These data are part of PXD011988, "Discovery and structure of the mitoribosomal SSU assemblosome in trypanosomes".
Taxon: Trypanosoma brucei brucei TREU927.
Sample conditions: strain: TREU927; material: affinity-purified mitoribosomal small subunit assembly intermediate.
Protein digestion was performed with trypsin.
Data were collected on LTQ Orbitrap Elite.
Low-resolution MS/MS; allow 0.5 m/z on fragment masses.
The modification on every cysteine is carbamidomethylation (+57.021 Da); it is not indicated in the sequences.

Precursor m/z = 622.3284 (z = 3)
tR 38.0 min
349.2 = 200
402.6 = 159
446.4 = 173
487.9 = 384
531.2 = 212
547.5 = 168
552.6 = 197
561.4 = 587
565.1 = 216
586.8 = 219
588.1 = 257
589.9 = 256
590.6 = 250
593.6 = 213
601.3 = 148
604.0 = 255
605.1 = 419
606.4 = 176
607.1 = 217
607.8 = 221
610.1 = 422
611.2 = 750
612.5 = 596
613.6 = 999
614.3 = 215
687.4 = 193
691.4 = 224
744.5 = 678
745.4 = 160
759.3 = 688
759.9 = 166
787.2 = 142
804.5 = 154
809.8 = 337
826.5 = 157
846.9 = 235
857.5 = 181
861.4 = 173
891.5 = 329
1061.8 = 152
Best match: RLFCNIGLM(+15.99)GPQITTK
How sure: 99%
Competing matches: none
Modified residues: oxidation on M9
Chemical formula: C81H137N23O23S2
Calculated monoisotopic mass: 1863.9699 Da
Intensity explained: 42%
Source protein: Uncharacterized protein (Tb11.01.2920, Q383G5)
Residues: 119-134
Organism: Trypanosoma brucei
Fragment assignments:
349.2  y3
446.4  y8^2
487.9  b8^2
531.2  y10^2
561.4  b9^2
588.1  y11^2
589.9  b10^2
687.4  y6
691.4  b5
744.5  y7
745.4  y7 isotope
759.3  b13^2
804.5  b6
809.8  b14^2
861.4  b7
891.5  y8